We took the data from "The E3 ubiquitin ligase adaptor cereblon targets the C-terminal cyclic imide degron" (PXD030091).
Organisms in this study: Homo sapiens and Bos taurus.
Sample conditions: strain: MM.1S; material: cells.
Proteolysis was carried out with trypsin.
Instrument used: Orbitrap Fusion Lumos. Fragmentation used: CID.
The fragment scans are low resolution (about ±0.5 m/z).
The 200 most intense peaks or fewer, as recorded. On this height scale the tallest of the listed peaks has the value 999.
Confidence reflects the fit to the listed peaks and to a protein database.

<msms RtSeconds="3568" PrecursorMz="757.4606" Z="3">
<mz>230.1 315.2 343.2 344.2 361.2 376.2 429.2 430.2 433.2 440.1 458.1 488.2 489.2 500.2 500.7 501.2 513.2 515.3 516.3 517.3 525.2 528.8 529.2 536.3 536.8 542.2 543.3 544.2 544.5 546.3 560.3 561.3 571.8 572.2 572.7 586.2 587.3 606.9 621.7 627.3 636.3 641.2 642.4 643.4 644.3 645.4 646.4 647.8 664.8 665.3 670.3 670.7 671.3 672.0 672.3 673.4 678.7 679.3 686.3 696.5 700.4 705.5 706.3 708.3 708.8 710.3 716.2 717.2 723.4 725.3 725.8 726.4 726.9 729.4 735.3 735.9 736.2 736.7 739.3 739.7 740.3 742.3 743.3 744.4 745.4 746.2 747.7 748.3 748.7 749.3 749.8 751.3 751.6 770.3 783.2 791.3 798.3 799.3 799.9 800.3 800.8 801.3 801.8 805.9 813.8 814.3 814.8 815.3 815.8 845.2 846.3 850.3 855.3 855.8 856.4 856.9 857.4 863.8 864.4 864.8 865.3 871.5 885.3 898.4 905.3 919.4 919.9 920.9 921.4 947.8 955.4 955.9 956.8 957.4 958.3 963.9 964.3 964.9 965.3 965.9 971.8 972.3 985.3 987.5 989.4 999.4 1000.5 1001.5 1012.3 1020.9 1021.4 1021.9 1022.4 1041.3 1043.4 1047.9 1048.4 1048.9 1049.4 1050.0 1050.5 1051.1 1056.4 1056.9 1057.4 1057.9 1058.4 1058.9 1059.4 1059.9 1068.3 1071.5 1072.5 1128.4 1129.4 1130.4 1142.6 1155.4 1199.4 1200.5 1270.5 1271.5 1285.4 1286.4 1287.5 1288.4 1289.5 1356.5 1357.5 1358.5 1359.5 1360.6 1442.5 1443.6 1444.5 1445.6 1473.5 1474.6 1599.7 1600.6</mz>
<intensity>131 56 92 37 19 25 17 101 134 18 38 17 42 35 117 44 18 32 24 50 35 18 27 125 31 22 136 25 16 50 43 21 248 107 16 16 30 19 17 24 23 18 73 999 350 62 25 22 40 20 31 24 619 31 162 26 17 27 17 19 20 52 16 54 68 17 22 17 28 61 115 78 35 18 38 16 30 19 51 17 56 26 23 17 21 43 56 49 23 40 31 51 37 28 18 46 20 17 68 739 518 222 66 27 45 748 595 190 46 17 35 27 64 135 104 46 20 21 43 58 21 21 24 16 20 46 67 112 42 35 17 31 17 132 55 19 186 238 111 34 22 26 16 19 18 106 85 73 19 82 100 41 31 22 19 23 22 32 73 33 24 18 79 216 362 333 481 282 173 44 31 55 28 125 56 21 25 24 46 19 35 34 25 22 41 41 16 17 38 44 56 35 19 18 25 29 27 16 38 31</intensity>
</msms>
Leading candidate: [TMT6plex]-LSLQPSSGEAAK[TMT6plex]PLGK[TMT6plex] 99%
Chemical formula: C93[13C]12H179N22[15N]3O29; Mass error: -0.6 ppm; Explained intensity: 34%; Taxon: Homo sapiens
Identified fragments: 315.2: a1; 343.2: b1; 376.2: y1; 430.2: b2; 433.2: y2; 500.7: y5++ or b8++; 515.3: a3; 525.2: b3-H2O; 536.3: y6++; 543.3: b3; 544.2: b3 13C; 546.3: y3; 571.8: y7++; 643.4: y4; 644.3: y4 13C; 671.3: b4; 800.3: y12++; 814.3: b12++; 920.9: y14++; 964.9: y15++; 999.4: b8; 1000.5: b8 13C